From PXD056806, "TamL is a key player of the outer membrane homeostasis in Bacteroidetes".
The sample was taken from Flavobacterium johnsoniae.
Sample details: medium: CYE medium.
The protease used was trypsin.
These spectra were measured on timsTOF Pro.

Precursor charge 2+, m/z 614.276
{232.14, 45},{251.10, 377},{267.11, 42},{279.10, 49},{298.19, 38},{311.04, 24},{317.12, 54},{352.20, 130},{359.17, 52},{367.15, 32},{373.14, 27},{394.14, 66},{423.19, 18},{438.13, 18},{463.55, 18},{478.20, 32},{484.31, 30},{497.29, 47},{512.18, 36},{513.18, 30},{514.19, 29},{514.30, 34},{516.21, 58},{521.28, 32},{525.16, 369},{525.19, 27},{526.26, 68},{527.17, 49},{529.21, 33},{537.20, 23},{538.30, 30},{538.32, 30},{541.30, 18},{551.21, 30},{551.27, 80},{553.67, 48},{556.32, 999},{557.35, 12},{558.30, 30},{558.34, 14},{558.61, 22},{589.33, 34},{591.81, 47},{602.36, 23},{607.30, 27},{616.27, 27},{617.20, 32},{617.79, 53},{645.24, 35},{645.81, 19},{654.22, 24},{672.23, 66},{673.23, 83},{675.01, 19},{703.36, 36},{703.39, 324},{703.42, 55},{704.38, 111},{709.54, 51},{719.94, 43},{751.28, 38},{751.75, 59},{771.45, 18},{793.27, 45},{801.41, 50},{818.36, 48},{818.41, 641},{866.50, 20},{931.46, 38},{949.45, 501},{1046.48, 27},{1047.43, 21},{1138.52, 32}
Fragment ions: 556.32 = y5, 818.41 = y7, 949.45 = y8, 251.10 = a2, 525.16 = b4, 703.39 = y6, 352.20 = y6²⁺, 394.14 = MDF internal, 672.23 = b5, 232.14 = y2, 751.28 = b6-H2O, 654.22 = b5-H2O
Top hit: DYMDFPNLGR 99%
Modifications: none | Molecular formula: C54H78N14O17S | Monoisotopic mass: 1226.5390 Da | Matched intensity: 61% | Backbone bonds with an ion: 5 of 9 | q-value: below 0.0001 | Species: Flavobacterium johnsoniae | Observed mass: 1226.537 Da | Residues the ladder does not order: D1-Y2, P6-L8, G9-R10